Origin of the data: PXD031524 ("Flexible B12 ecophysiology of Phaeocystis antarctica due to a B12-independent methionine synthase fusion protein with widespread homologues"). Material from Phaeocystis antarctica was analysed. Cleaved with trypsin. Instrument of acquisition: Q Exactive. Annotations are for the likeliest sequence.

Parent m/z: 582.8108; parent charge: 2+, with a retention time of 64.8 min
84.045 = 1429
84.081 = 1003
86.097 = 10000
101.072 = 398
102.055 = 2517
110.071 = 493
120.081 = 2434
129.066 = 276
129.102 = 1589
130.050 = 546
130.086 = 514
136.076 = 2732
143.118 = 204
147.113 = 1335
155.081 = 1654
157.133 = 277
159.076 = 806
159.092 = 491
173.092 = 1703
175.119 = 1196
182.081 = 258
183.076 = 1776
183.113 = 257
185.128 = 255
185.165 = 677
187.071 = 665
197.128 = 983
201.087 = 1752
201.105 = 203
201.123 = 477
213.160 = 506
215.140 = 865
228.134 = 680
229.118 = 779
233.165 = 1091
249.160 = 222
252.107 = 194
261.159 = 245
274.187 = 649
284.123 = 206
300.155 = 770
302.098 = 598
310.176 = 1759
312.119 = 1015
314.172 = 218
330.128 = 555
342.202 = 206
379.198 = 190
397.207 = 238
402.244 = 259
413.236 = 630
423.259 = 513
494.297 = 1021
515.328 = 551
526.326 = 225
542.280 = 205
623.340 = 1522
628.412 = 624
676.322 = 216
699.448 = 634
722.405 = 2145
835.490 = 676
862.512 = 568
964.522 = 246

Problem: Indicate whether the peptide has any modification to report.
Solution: No, none to report.

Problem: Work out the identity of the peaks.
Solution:
imm(E-H2O): 84.045
imm(K-NH3): 84.081
imm(L/I): 86.097
a1+: 102.055
y1-H2O+: 129.102
y1-NH3+: 130.086
imm(Y): 136.076
y1+: 147.113
int AL-CO: 157.133
a2+: 173.092
b2-H2O+: 183.076
int AL: 185.128
int IV-CO: 185.165
b2+: 201.087
int VE-CO: 201.123
int IV: 213.160
int VE: 229.118
int VEA: 300.155
y2+: 310.176
b3-H2O+: 312.119
int AEI: 314.172
b3+: 330.128
int EIV: 342.202
int AEIV: 413.236
y3+: 423.259
y4+: 494.297
b5+: 542.280
y5+: 623.340
y6+: 722.405
y7+: 835.490
y8+: 964.522

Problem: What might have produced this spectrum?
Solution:
1. EAEIVEALYK	99%

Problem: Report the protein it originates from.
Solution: Phosphagen kinase C-terminal domain-containing protein (PANT1444_LOCUS3469, A0A6T7PQ97), residues 82 to 91.

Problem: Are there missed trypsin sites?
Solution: No site was missed.

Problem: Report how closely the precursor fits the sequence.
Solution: Compared with the calculated m/z (582.8110), the error amounts to -0.3 ppm.